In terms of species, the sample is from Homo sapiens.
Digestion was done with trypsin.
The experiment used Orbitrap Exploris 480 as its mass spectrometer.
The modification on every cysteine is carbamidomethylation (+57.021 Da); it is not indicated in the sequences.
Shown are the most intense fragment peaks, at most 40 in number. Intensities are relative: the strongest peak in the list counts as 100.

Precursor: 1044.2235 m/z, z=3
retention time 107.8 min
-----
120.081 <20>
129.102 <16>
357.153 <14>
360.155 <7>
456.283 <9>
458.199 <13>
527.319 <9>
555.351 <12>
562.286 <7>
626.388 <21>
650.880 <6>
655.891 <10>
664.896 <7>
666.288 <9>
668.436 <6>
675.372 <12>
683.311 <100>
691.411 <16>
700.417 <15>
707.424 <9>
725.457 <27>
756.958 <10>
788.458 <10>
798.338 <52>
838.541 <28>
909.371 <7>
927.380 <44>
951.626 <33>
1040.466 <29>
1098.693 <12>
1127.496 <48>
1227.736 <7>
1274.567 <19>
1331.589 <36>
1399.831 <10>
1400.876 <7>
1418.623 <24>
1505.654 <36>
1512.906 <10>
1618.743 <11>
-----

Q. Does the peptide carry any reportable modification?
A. None.

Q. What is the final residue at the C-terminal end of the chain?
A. Asparagine, N.

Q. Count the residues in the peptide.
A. 29 residues.

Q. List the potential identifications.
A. AVKDLVVLLFETALLSSGFSLEDPQTHSN
Match confidence: 99%
Other contenders: -

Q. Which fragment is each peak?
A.
120.081,imm(F)
357.153,y3
456.283,VKDL internal
458.199,y4
527.319,b5
626.388,b6
655.891,b12-H2O^2
664.896,b12^2
683.311,y6
691.411,b13-H2O^2
700.417,b13^2
725.457,b7
756.958,b14^2
798.338,y7
838.541,b8
909.371,y8-H2O
927.380,y8
951.626,b9
1040.466,y9
1098.693,b10
1127.496,y10
1227.736,b11
1274.567,y11
1331.589,y12
1399.831,b13
1418.623,y13
1505.654,y14
1512.906,b14
1618.743,y15

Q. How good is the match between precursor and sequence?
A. +8.1 ppm, based on a calculated m/z of 1044.2151.

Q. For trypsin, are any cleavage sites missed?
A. The enzyme failed to cut after K3, giving a count of 1.

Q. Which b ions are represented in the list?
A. b5, b6, b7, b8, b9, b10, b11, b12, b13 and b14.

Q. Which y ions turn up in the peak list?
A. y3, y4, y6, y7, y8, y9, y10, y11, y12, y13, y14 and y15.